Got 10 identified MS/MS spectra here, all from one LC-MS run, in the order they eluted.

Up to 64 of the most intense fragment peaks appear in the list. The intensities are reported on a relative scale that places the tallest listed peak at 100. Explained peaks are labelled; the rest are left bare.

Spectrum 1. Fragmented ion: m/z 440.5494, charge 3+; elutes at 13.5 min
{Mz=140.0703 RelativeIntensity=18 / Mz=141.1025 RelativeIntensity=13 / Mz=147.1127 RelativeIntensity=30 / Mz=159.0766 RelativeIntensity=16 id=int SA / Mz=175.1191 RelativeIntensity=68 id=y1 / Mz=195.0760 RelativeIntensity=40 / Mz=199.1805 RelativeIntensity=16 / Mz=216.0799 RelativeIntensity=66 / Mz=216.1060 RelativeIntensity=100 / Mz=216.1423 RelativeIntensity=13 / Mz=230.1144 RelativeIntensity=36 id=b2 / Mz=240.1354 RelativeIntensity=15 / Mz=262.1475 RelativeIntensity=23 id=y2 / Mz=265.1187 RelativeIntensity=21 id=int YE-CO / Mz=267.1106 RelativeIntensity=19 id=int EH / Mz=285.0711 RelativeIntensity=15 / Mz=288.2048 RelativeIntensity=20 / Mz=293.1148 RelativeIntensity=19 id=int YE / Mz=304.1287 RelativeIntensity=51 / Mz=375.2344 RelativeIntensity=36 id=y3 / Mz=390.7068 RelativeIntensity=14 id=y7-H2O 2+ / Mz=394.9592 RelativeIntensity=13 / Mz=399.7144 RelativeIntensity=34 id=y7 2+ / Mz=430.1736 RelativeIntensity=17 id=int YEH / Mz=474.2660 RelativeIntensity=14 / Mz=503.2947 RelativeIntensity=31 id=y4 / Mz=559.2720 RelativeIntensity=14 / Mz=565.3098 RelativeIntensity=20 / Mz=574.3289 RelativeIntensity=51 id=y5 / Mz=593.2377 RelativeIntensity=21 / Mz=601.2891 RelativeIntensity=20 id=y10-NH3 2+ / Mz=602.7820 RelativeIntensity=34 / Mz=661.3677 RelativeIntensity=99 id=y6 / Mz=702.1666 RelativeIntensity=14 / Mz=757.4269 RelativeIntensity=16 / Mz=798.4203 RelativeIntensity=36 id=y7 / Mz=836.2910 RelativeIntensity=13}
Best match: TQYEHSAQISR, 99%
Mods: none; Error: -0.2 ppm; Intensity explained: 49%

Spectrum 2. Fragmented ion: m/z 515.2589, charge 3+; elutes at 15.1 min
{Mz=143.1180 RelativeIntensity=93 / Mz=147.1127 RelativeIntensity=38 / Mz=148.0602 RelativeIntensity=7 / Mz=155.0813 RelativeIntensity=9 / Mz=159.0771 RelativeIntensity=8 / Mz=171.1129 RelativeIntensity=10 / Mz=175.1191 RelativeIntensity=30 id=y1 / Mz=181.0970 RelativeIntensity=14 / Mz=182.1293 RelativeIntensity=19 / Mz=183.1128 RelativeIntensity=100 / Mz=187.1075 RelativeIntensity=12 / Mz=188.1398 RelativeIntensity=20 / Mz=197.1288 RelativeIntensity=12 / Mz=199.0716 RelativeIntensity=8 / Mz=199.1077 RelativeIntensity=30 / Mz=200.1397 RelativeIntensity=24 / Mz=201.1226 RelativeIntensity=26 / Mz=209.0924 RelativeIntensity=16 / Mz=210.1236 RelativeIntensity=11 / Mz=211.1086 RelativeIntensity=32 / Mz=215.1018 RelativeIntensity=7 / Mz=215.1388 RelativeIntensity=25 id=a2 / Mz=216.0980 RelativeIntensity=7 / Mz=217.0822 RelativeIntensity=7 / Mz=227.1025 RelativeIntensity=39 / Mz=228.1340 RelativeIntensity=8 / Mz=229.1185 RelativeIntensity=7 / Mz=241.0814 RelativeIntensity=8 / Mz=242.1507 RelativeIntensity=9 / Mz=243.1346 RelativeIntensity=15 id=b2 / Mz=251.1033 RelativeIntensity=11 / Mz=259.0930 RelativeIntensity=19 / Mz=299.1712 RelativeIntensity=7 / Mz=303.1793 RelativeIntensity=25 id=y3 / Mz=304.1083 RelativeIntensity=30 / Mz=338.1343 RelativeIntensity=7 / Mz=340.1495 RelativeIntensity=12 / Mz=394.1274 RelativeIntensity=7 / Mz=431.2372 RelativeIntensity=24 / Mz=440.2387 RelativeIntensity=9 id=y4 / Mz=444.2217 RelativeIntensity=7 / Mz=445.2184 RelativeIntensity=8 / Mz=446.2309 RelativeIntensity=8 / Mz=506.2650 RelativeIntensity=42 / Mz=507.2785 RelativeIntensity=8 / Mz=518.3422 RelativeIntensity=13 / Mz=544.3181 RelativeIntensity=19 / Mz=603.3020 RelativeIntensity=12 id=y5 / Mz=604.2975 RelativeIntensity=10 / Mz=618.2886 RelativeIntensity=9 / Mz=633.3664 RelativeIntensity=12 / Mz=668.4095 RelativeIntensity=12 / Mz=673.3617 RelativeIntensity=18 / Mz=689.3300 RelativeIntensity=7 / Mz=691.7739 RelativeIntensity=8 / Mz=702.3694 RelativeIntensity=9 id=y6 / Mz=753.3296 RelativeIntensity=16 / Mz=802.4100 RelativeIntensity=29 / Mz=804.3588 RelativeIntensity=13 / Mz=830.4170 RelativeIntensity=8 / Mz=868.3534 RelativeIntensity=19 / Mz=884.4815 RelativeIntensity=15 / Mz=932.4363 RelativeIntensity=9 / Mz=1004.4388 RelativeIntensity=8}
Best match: LESQAGQQVYHGAR, 90%
Mods: none; Error: +0.6 ppm; Intensity explained: 11%

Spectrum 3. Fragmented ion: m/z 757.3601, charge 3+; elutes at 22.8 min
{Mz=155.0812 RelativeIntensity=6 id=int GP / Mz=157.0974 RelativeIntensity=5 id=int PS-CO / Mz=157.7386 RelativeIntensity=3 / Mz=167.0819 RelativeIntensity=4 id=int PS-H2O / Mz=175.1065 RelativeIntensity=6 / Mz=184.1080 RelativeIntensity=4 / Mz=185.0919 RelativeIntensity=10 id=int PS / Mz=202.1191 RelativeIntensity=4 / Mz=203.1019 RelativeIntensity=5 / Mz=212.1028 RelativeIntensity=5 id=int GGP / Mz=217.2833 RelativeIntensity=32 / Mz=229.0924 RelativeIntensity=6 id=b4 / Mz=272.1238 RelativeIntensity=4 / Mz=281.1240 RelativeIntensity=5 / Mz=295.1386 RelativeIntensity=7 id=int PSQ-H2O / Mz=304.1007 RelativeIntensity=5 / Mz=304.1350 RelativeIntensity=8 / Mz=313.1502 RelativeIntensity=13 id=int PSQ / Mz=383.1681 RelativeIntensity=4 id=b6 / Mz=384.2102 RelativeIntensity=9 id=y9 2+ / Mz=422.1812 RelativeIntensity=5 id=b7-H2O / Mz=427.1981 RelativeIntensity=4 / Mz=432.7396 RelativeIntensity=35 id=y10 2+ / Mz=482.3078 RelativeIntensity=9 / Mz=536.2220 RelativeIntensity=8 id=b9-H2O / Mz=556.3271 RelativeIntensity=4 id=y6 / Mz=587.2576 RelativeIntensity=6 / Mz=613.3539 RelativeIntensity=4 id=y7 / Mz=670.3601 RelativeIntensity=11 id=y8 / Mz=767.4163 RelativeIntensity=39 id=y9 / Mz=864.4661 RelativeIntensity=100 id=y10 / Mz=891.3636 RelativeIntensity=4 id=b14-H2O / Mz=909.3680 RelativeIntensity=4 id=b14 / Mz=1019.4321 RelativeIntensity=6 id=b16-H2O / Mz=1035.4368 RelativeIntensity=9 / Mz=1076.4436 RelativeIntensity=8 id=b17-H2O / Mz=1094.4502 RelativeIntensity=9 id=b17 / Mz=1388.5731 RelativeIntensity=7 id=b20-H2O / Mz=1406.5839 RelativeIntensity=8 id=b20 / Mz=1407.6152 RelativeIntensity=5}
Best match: GGGGPGGGGPGGGSAGGPSQPPGGGGPGIR, 90%
Mods: none; Error: +0.0 ppm; Intensity explained: 75%

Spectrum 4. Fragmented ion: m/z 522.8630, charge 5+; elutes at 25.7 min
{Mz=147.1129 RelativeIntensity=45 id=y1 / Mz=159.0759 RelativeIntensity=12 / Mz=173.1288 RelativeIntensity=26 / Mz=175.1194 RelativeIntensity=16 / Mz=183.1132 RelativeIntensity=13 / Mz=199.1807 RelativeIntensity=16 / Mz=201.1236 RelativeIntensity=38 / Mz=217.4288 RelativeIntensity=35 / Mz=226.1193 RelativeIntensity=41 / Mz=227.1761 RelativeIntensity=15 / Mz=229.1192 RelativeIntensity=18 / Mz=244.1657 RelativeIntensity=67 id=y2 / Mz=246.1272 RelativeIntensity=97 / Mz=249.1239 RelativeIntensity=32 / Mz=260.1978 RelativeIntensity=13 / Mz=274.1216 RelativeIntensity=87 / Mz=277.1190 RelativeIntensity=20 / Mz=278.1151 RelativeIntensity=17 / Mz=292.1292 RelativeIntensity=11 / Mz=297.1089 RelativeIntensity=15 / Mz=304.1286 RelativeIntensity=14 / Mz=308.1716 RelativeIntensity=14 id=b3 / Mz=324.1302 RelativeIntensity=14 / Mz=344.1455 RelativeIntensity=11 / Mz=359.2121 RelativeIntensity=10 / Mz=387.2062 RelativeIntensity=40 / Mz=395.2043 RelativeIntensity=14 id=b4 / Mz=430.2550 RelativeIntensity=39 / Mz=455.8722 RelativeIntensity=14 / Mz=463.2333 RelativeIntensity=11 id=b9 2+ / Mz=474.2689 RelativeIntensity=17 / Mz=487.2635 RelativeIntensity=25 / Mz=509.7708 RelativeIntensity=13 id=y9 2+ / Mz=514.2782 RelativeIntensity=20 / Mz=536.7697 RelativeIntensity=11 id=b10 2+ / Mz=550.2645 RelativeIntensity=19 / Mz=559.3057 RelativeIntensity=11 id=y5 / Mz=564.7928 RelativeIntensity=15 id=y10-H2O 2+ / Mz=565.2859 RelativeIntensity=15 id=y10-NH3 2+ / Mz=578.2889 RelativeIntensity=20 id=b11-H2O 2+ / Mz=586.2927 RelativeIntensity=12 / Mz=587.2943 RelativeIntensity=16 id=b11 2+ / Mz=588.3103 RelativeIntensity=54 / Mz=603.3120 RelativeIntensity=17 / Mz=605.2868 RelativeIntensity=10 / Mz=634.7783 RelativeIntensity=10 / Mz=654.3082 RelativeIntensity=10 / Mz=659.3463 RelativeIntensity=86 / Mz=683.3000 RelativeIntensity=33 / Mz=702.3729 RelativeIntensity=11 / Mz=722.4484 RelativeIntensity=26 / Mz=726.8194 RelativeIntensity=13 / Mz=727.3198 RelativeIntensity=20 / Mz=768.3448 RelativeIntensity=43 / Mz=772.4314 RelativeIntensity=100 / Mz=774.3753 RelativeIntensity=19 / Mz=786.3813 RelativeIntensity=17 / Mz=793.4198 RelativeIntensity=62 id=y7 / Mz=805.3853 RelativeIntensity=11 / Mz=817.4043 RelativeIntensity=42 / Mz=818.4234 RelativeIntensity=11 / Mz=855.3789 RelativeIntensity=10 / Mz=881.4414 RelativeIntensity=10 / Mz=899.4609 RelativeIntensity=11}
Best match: LGHSPPHAQFTYQQPQPHSVEPK, 90%
Mods: none; Error: +0.4 ppm; Intensity explained: 19%
Further peaks fit a co-eluting peptide: C[+57.0215]LIATGGTPR, 2+, precursor 523.28. Ions: 175.1194 [y1] | 274.1216 [b2] | 387.2062 [b3] | 487.2635 [y5] | 588.3103 [y6] | 659.3463 [y7] | 772.4314 [y8]

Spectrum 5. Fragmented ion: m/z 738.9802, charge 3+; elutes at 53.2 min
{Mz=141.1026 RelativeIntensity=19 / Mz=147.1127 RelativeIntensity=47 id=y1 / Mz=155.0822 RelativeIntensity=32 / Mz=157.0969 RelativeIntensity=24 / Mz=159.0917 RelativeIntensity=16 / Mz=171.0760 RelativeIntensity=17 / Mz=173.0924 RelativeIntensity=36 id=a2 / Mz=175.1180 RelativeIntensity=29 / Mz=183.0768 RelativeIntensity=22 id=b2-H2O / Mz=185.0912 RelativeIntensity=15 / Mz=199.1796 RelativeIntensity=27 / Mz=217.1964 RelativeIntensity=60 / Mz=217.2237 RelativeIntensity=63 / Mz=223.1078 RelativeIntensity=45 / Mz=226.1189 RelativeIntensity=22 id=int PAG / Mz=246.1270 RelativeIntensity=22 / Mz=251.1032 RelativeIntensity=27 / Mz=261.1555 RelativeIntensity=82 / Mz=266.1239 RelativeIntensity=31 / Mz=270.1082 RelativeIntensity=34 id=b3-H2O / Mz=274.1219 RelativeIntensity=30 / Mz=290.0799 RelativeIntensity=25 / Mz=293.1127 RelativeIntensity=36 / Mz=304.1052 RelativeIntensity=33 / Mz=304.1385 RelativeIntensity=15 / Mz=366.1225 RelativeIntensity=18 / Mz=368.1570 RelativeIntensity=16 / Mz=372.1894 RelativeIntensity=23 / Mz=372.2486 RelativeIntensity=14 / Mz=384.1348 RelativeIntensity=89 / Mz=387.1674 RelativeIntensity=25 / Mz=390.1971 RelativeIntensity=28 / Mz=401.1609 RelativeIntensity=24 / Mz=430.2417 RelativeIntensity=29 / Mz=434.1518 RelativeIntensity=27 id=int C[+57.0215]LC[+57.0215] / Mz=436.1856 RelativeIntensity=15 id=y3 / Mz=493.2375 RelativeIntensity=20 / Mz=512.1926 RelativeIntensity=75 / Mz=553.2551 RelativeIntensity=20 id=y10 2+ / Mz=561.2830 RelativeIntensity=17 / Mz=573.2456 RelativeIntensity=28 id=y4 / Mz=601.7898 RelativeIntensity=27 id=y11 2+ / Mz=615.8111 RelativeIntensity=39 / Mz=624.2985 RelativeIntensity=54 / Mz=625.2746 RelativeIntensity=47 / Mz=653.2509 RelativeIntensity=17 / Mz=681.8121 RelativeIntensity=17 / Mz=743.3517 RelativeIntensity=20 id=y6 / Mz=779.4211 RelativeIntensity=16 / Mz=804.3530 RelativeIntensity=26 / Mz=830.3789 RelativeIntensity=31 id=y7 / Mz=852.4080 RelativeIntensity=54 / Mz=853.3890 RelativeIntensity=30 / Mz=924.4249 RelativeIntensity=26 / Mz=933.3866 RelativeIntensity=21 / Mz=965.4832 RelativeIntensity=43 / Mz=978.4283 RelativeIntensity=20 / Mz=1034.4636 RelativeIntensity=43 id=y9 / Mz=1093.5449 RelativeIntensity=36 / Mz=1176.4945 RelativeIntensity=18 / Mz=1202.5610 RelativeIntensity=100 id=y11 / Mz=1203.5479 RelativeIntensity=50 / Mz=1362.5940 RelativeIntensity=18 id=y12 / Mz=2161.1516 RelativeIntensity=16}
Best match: EASYEC[+57.0215]LC[+57.0215]PAGFSGLHC[+57.0215]EK, 99%
Mods: carbamidomethylation on C6, carbamidomethylation on C8 and carbamidomethylation on C17; Error: +0.3 ppm; Intensity explained: 24%

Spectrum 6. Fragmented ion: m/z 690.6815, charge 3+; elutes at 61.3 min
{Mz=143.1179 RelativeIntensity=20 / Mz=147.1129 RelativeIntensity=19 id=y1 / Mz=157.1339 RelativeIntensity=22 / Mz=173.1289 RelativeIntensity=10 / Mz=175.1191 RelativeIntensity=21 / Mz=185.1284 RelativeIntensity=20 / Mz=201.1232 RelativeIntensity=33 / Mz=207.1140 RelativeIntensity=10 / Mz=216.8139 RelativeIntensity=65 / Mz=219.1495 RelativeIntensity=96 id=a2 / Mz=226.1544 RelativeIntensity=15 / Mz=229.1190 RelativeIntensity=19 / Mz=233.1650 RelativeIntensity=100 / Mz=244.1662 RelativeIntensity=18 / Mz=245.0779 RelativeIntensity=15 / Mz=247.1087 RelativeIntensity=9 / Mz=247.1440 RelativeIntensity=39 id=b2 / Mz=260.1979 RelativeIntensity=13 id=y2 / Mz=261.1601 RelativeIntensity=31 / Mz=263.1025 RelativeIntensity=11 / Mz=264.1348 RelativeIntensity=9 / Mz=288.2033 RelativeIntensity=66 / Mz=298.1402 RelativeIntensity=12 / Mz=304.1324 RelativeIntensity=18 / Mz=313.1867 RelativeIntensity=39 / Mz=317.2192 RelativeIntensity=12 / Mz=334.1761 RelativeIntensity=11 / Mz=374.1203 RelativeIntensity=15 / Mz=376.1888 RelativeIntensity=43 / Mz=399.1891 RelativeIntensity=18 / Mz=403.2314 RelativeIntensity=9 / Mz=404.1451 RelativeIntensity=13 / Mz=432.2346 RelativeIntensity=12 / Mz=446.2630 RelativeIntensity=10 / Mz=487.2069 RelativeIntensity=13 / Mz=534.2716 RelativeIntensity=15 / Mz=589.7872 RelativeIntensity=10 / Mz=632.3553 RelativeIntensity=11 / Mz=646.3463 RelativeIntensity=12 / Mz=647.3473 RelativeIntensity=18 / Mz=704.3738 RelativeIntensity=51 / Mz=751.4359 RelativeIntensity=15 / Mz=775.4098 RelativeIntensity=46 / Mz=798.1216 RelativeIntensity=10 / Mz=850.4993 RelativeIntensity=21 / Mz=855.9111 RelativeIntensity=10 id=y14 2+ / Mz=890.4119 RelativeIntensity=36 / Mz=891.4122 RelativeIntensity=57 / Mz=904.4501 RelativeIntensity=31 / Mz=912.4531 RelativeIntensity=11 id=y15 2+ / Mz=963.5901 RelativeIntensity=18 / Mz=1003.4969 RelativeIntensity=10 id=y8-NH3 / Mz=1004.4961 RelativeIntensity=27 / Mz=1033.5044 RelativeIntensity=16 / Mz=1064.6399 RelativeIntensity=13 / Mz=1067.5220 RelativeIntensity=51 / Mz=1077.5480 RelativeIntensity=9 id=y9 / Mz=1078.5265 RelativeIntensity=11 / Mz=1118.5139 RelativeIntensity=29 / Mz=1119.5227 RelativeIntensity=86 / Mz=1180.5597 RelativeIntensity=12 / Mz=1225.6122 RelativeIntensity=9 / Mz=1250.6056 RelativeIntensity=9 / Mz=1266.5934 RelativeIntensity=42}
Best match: FVIDEELFGQTHQHELK, 90%
Mods: none; Error: +0.4 ppm; Intensity explained: 13%
Further peaks fit a co-eluting peptide: IFDIDEAEEGIK, 2+, precursor 689.84. Ions: 261.1601 [b2] | 317.2192 [y3] | 376.1888 [b3] | 446.2630 [y4] | 646.3463 [y6] | 890.4119 [y8]

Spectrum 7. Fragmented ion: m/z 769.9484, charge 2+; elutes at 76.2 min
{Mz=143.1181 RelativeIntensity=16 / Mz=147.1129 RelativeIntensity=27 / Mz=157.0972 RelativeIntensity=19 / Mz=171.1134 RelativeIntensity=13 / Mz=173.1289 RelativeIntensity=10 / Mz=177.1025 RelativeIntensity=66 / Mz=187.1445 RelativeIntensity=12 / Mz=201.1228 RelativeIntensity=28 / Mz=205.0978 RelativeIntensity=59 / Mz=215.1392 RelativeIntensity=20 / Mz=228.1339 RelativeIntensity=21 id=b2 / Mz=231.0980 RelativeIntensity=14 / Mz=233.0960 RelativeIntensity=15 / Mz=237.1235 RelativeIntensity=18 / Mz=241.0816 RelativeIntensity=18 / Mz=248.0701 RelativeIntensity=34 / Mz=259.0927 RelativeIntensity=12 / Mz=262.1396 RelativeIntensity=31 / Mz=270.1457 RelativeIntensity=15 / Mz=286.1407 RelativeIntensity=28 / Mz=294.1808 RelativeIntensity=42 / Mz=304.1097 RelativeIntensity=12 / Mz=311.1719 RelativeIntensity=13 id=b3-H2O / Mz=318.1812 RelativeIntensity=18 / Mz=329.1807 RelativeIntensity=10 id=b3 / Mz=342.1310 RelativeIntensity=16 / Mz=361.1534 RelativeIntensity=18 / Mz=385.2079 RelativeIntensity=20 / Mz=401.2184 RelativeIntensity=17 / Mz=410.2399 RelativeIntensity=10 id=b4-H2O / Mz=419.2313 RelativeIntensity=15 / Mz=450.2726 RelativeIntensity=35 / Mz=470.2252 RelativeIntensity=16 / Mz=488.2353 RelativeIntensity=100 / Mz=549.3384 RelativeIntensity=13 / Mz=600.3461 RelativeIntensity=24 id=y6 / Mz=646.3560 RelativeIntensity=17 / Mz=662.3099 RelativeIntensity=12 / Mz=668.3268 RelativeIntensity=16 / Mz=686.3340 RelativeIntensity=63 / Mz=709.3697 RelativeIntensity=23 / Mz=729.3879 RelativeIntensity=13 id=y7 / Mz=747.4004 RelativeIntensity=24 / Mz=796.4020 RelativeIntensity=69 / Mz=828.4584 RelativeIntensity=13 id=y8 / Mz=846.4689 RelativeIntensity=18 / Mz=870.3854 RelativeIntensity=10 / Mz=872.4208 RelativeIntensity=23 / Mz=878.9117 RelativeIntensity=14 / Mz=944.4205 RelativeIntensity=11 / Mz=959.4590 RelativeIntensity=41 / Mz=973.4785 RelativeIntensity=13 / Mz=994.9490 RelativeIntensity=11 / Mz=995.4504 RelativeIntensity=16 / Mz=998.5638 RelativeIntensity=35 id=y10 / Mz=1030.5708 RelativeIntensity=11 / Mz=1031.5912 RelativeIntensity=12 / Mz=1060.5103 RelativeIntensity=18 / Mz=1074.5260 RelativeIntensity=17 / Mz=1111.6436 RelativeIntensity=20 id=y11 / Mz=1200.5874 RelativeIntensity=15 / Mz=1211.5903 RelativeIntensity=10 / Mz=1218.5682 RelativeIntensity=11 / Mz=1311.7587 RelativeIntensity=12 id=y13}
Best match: VQTVLGLVEPGTLGR, 90%
Mods: none; Error: -0.4 ppm; Intensity explained: 12%
Further peaks fit a co-eluting peptide: GFITMALNSC[+57.0215]HTSSLPTPEDK, 3+, precursor 769.36. Ions: 147.1129 [y1] | 205.0978 [b2] | 262.1396 [y2] | 318.1812 [b3] | 419.2313 [b4] | 488.2353 [y4] | 686.3340 [y6] | 973.4785 [y9] | 1074.5260 [y10] | 1211.5903 [y11]

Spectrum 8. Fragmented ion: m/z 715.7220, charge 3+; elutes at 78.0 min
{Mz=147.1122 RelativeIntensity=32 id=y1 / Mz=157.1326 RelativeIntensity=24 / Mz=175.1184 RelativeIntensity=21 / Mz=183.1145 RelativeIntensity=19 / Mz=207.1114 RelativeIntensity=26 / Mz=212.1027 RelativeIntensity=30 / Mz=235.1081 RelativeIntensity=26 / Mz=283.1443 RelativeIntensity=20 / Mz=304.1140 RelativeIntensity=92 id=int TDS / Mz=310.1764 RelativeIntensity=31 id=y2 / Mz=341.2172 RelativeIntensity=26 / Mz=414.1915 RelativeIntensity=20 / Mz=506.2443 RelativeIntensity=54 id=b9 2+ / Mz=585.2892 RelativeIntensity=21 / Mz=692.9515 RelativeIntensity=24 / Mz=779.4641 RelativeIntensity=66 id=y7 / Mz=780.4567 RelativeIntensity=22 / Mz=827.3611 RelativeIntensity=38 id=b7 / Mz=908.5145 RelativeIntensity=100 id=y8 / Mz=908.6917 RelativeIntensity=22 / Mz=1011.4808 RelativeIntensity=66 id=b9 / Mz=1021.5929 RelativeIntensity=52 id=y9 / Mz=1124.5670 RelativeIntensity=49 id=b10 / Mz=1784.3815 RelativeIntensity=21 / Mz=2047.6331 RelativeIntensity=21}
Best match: THRTDSEIALLEGLTVVYK, 90%
Mods: none; Error: -1.7 ppm; Intensity explained: 63%

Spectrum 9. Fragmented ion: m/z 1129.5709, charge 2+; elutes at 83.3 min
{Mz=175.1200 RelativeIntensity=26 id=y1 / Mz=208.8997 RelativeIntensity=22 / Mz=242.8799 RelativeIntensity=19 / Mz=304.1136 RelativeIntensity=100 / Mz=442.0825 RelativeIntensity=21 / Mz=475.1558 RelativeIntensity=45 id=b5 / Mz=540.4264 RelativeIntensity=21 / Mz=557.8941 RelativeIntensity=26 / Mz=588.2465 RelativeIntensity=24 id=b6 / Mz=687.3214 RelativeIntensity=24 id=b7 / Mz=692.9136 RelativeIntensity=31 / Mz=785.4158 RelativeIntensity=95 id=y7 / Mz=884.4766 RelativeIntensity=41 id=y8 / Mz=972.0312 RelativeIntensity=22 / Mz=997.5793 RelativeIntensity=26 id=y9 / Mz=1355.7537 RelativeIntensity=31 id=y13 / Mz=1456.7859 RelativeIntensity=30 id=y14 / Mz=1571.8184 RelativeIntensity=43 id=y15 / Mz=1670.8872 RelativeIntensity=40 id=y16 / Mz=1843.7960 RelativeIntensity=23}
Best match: GGC[+57.0215]EAIVDTGTSLIVGPVEEVR, 90%
Mods: carbamidomethylation on C3; Error: +0.5 ppm; Intensity explained: 60%

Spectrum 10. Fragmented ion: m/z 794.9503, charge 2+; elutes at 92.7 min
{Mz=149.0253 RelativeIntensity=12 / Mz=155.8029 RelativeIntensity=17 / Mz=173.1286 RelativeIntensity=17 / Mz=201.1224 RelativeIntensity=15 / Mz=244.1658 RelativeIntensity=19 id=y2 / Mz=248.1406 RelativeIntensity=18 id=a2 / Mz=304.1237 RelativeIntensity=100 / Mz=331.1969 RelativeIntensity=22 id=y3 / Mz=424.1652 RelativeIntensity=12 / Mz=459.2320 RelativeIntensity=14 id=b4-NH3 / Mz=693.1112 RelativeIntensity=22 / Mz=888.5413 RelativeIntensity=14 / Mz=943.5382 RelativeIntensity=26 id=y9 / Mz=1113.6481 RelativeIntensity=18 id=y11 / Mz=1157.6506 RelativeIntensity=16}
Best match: QFVTGIIDSLAISPK, 90%
Mods: none; Error: -0.7 ppm; Intensity explained: 34%

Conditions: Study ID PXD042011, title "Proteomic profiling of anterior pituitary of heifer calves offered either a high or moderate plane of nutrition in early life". The biological material was derived from Bos taurus. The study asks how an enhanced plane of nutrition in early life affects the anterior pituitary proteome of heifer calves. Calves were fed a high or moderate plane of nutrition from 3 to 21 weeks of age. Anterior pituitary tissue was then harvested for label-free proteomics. Recorded for this sample: material: anterior pituitary; treatment: high plane of nutrition; time: 21 weeks of age. Digestion enzyme: trypsin. Note that the data were acquired on Q Exactive HF with HCD fragmentation.